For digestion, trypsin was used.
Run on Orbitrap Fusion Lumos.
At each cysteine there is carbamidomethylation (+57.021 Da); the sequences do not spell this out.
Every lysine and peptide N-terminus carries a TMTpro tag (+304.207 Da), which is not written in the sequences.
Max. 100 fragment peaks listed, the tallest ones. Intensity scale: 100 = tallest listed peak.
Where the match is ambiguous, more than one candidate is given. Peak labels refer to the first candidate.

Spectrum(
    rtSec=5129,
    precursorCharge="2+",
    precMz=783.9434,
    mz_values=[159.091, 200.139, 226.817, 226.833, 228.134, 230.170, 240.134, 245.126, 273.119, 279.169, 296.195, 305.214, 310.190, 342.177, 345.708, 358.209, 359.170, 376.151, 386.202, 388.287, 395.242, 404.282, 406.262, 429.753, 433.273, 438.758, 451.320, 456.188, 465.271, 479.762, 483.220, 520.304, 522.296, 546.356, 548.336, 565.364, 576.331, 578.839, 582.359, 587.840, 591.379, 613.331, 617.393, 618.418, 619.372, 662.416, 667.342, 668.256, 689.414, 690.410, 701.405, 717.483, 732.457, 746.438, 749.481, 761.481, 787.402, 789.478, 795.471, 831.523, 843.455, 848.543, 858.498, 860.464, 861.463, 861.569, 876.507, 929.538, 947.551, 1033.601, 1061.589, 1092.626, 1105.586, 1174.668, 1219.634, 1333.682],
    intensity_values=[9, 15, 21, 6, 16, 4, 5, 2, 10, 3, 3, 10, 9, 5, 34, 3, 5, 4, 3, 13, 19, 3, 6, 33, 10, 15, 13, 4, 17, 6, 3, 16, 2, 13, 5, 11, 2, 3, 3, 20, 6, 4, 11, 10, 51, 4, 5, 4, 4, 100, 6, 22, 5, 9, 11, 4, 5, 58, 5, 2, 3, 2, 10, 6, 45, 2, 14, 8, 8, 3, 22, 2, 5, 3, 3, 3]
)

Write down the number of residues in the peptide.
Peptide length = 12 residues.

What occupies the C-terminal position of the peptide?
F, phenylalanine.

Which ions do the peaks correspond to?
279.169 y2+ +LF; 406.262 b1+ +T; 520.304 b2+ +N; 619.372 b3+ +V; 690.410 b4+ +A; 789.478 b5+ +V; 876.507 b6+ +S; 947.551 b7+ +A; 1061.589 b8+ +N; 1174.668 b9+ +L; 858.498 b6-H2O+; 929.538 b7-H2O+; 591.379 a3+; 662.416 a4+; 761.481 a5+; 1033.601 a8+; 273.119 int SAN; 342.177 int NLN; 386.202 int SANL; 305.214 whole tag

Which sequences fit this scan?
1. TNVAVSANLNLF, almost certain, 99%